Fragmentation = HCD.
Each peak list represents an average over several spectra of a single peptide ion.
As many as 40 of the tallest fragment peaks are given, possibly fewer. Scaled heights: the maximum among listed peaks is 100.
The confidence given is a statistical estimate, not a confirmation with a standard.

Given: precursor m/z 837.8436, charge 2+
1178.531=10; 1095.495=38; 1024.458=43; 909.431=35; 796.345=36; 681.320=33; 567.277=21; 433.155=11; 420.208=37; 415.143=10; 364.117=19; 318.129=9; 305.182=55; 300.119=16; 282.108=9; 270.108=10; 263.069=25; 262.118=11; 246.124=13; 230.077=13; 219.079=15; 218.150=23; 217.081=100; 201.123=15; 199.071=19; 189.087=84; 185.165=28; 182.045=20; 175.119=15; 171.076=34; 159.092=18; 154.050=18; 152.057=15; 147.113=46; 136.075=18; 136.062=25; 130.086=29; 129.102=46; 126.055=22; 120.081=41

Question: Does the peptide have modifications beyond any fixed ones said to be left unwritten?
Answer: Yes, it has oxidation on M5.

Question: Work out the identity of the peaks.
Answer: y1 +K (147.113); y2 +A (218.150); y3 +S (305.182); y4 +D (420.208); y5 +F (567.277); y6 +N (681.320); y7 +D (796.345); y8 +L (909.431); y9 +D (1024.458); y10 +A (1095.495); b2 +SE (217.081); b3 +T (318.129); b4 +D (433.155); y1-18 (129.102); y1-17 (130.086); y2-17 (201.123); y11-64 (1178.531); b2-18 (199.071); b3-18 (300.119); b4-18 (415.143); a2 (189.087); int(M[+15.9949]A) (219.079); int(DN) (230.077); int(NF) (262.118); int(DM[+15.9949]) (263.069); int(TDM[+15.9949]) (364.117); imm(F) (120.081)

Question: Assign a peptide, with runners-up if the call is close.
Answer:
- SETDM[+15.9949]ADLDNFDSAK (very strong, 99%)

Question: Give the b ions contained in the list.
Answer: b2, b3 and b4.